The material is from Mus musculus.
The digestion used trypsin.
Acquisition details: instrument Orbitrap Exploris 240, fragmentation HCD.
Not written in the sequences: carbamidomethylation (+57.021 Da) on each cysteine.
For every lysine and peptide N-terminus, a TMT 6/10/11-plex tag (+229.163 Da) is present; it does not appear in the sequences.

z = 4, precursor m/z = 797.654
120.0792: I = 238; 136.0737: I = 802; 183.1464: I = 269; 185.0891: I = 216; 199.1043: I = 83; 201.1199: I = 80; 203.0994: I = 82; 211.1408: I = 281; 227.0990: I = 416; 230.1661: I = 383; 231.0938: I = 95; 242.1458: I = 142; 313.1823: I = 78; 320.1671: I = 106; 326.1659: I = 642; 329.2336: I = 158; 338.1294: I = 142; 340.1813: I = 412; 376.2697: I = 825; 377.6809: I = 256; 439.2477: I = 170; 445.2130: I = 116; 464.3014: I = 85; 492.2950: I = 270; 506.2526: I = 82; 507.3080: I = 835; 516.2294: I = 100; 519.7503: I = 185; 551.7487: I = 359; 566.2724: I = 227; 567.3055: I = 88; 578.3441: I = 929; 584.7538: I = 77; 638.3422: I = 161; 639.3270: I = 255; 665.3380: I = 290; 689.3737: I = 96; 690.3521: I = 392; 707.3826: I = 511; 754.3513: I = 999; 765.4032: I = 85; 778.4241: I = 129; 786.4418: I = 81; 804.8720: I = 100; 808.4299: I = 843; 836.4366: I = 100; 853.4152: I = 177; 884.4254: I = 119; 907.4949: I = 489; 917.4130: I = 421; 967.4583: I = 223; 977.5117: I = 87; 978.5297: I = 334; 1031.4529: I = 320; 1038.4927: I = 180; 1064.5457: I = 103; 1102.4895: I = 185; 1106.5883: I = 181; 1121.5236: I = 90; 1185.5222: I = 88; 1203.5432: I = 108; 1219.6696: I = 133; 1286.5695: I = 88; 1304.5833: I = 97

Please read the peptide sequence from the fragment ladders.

Precursor at m/z 797.654 and 4+, hence neutral mass 3186.587 Da.

Here is the y series, read from the C-terminus and starting from water plus a proton (19.018):
y1 376.2697: +357.2519 = K(+229.16)
y2 507.3080: +131.0383 = M
y3 578.3441: +71.0361 = A
y4 707.3826: +129.0385 = E
y5 808.4299: +101.0473 = T
y6 907.4949: +99.0650 = V
y7 978.5297: +71.0348 = A
y8 1106.5883: +128.0586 = Q
y9 1219.6696: +113.0813 = L/I
Gap from the last y ion to MH+: 1967.92 = a gap, left open

b ladder (N-terminus first), start = proton (1.007):
b1 329.2336: +328.2263 = V with the terminal +229.16
b2 492.2950: +163.0614 = Y
b3 639.3270: +147.0320 = M(+15.99)
b4 754.3513: +115.0243 = D
b5 917.4130: +163.0617 = Y
b6 1031.4529: +114.0399 = N
b7 1102.4895: +71.0366 = A
b8 1203.5432: +101.0537 = T
b9 1304.5833: +101.0401 = T

b 1304.5833 plus y 1219.6696 differs from the neutral mass plus two protons by 664.35 = a gap, left open

These singly charged ions give only part of the sequence: VYM(ox)DYNATT[664.35]LQAVTEAMK. Any L could be I.

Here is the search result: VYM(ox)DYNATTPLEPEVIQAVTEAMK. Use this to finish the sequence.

PLEPEV accounts for the 664.35 gap (calc. 664.343).
Calculated mass 3186.623 Da; observed 3186.587 Da.

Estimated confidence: 99%
Assignments: 136.0737 imm(Y); 183.1464 int PL-CO; 185.0891 int TT-H2O; 199.1043 int TP; 201.1199 int VT; 203.0994 int TT; 211.1408 int PL; 227.0990 int EP; 230.1661 intact tag; 231.0938 int TE; 242.1458 int IQ; 313.1823 int IQA; 326.1659 int PEV; 329.2336 b1; 340.1813 int PLE; 376.2697 y1; 439.2477 int PEVI; 464.3014 a2; 492.2950 b2; 507.3080 y2; 566.2724 int PLEPE; 567.3055 int PEVIQ; 578.3441 y3; 638.3422 int PEVIQA; 639.3270 b3; 665.3380 int PLEPEV; 689.3737 y4-H2O; 690.3521 y4-NH3; 707.3826 y4; 754.3513 b4; 808.4299 y5; 853.4152 b5-CH4SO; 907.4949 y6; 917.4130 b5; 967.4583 b6-CH4SO; 978.5297 y7; 1031.4529 b6; 1038.4927 b7-CH4SO; 1102.4895 b7; 1106.5883 y8; 1185.5222 b8-H2O; 1203.5432 b8; 1219.6696 y9; 1286.5695 b9-H2O; 1304.5833 b9